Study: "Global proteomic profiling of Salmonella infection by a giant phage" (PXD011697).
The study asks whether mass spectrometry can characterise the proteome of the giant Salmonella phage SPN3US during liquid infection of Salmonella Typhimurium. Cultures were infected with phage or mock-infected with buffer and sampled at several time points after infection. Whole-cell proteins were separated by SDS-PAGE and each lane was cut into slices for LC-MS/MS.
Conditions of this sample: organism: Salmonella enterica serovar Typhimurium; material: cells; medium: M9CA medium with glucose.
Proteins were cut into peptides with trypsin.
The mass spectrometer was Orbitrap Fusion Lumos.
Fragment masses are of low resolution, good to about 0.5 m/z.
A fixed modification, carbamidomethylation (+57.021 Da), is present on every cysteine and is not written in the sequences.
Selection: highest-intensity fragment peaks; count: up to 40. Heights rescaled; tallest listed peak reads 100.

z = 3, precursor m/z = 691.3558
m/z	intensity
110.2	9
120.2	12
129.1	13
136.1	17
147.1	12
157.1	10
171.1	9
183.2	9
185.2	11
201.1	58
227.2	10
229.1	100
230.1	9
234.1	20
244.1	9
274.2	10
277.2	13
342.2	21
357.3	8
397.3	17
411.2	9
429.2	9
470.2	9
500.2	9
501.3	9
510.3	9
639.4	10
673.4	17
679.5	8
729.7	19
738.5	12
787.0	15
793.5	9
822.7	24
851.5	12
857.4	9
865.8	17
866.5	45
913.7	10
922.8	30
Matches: {"(+26.02)-SDLSADINEHLIVELYSK": "85%", "anything else": "15%"}
Mods: an acetaldehyde adduct on the N-terminus
Bond coverage: 12 of 17
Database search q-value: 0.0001
Residues whose order the peaks leave open: S1-D2, I7-L11
Annotated peaks:
* 110.2 = H immonium
* 136.1 = Y immonium
* 147.1 = y1
* 201.1 = a2
* 229.1 = b2
* 234.1 = y2
* 342.2 = b3
* 397.3 = y3
* 411.2 = b4-H2O or y10³⁺
* 429.2 = b4
* 500.2 = b5
* 510.3 = y4
* 639.4 = y5
* 729.7 = y12²⁺
* 738.5 = y6
* 787.0 = y13²⁺
* 822.7 = y14²⁺
* 851.5 = y7
* 913.7 = y16-H2O²⁺
* 922.8 = y16²⁺